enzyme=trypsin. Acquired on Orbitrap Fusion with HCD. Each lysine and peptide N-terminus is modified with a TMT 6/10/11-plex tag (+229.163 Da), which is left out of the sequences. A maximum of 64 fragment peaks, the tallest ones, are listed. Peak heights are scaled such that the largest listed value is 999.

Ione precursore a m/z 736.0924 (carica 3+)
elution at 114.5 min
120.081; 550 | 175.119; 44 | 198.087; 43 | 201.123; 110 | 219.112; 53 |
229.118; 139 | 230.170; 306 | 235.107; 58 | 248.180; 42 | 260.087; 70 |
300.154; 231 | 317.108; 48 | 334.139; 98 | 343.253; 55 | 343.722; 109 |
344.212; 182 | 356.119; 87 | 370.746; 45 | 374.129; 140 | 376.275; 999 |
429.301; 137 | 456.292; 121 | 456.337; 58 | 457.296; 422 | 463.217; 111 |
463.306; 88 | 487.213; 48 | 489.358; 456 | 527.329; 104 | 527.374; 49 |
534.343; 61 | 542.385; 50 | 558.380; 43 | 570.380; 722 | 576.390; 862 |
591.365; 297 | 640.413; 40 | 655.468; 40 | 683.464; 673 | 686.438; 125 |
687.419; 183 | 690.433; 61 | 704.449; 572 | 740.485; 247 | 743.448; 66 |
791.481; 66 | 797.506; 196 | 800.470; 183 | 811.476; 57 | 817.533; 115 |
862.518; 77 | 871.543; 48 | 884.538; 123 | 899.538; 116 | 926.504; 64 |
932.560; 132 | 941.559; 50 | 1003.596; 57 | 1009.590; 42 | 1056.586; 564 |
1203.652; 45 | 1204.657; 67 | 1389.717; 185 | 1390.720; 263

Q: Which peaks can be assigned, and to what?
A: immonium F at 120.081, int(SI) at 201.123, int(FA) at 219.112, int(DI) at 229.118, tag ion at 230.170, int(SGD) at 260.087, int(ADI) at 300.154, int(GSGD) at 317.108, int(DFA) at 334.139, y4-H2O++ at 343.722, b1 at 344.212, y1 at 376.275, a2 at 429.301, b2 at 457.296, y2 at 489.358, a3 at 542.385, y3-H2O at 558.380, b3 at 570.380, y3 at 576.390, a4 at 655.468, b4 at 683.464, y4-H2O at 686.438, y4-NH3 at 687.419, y4 at 704.449, b5 at 740.485, b6 at 797.506, y5 at 817.533, b7 at 884.538, y6 at 932.560, b8 at 941.559, y7 at 1003.596, b9 at 1056.586, b10 at 1203.652, b10 13C at 1204.657, b12 at 1389.717, b12 13C at 1390.720

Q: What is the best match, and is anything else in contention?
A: NILLGGSGDFADIQSIK, strong

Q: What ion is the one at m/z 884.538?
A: The ion b7 accounts for m/z 884.538: the first 7 residues (NILLGGS), charge 1+.